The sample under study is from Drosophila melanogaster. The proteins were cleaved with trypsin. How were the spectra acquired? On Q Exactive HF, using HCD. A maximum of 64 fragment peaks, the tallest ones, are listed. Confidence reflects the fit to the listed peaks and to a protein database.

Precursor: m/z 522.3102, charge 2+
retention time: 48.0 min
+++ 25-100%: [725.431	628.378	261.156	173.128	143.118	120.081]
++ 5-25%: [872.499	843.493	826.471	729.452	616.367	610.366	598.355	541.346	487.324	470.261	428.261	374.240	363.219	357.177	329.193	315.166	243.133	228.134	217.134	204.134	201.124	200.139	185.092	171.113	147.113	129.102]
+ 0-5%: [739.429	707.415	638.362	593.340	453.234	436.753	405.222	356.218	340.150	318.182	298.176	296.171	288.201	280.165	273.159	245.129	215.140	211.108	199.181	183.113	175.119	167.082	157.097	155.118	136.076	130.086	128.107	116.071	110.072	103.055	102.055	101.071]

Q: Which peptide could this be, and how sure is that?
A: SLNIELIGGK
Probability: 99%

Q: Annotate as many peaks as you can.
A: immonium E = 102.055, y1-H2O = 129.102, y1-NH3 = 130.086, y1 = 147.113, a2 = 173.128, b2-H2O = 183.113, b2 = 201.124, y2 = 204.134, int. IGG = 228.134, y3 = 261.156, b3 = 315.166, int. IEL = 356.218, int. NIE = 357.177, y4 = 374.240, int. LNIE = 470.261, y5 = 487.324, y6-H2O = 598.355, y6 = 616.367, y7 = 729.452, y8-NH3 = 826.471, y8 = 843.493

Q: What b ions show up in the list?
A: b2 and b3.

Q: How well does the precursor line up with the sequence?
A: The calculated m/z comes out at 522.3084, for an error of +3.4 ppm.

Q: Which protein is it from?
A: GH20802p (Dmel\CG2233, Q9W3L4), residues 300 to 309.

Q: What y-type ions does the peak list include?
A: y1, y2, y3, y4, y5, y6, y7 and y8.